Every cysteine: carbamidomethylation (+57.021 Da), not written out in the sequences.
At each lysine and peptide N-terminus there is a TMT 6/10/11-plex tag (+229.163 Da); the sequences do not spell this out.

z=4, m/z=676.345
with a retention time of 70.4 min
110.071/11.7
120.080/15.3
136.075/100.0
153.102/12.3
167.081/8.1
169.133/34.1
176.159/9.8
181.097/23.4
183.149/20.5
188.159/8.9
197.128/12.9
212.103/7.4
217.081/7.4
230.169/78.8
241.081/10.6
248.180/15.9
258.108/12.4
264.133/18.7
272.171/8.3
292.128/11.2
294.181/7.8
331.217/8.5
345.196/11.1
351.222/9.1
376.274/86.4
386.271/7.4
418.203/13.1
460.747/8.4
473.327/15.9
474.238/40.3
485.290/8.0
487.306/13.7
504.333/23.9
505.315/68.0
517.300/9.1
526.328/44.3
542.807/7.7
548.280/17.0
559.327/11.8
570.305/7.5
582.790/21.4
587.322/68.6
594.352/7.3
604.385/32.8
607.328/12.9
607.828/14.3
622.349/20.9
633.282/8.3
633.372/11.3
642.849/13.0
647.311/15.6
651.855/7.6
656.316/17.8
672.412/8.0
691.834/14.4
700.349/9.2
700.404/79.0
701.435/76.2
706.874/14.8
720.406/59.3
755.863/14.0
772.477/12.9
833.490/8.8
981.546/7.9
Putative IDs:
1. RAS[Phospho]PNLFSEAQYQEAPVEK [99%]
Modifications: phosphorylation on S3 | Monoisotopic mass: 2701.3518 Da | Matched intensity: 59% | Cleavages seen: 11 of 18 | From protein: Centrosomal P4.1-associated protein (CPAP, Q9HC77) | Location: 258-276 | Order taken from the database: A2-N5, L6-F7, S8-E9, Y12-E14
Ion assignments:
110.071/11.7 (unknown)
120.080/15.3 (imm(F))
136.075/100.0 (imm(Y))
153.102/12.3 (unknown)
167.081/8.1 (unknown)
169.133/34.1 (int PV-CO)
176.159/9.8 (unknown)
181.097/23.4 (unknown)
183.149/20.5 (unknown)
188.159/8.9 (unknown)
197.128/12.9 (int PV)
212.103/7.4 (int PN)
217.081/7.4 (int SE)
230.169/78.8 (cleaved tag)
241.081/10.6 (unknown)
248.180/15.9 (unknown)
258.108/12.4 (int QE)
264.133/18.7 (int QY-CO)
272.171/8.3 (unknown)
292.128/11.2 (int QY)
294.181/7.8 (y(3)-NH3++)
331.217/8.5 (unknown)
345.196/11.1 (unknown)
351.222/9.1 (y(4)++)
376.274/86.4 (y(1))
386.271/7.4 (b(1))
418.203/13.1 (b(5)++)
460.747/8.4 (unknown)
473.327/15.9 (unknown)
474.238/40.3 (unknown)
485.290/8.0 (unknown)
487.306/13.7 (y(2)-H2O)
504.333/23.9 (unknown)
505.315/68.0 (y(2))
517.300/9.1 (unknown)
526.328/44.3 (b(3)-H3PO4)
542.807/7.7 (b(8)-H3PO4++)
548.280/17.0 (b(7)++)
559.327/11.8 (unknown)
570.305/7.5 (unknown)
582.790/21.4 (b(8)-H2O++)
587.322/68.6 (unknown)
594.352/7.3 (unknown)
604.385/32.8 (y(3))
607.328/12.9 (b(9)-H3PO4++)
607.828/14.3 (b(9)-H3PO4++ isotope)
622.349/20.9 (unknown)
633.282/8.3 (unknown)
633.372/11.3 (unknown)
642.849/13.0 (b(10)-H3PO4++)
647.311/15.6 (b(9)-H2O++)
651.855/7.6 (unknown)
656.316/17.8 (b(9)++)
672.412/8.0 (unknown)
691.834/14.4 (b(10)++)
700.349/9.2 (unknown)
700.404/79.0 (unknown)
701.435/76.2 (y(4))
706.874/14.8 (b(11)-H3PO4++)
720.406/59.3 (unknown)
755.863/14.0 (b(11)++)
772.477/12.9 (y(5))
833.490/8.8 (unknown)
981.546/7.9 (unknown)

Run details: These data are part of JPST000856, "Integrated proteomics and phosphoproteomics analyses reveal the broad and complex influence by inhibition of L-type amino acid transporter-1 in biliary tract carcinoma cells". organism=Homo sapiens. Sample conditions: strain: KKU-100; material: biliary tract cancer cells; extract: IMAC phosphopeptide enrichment. Digestion: trypsin. MS/MS acquired on Q Exactive.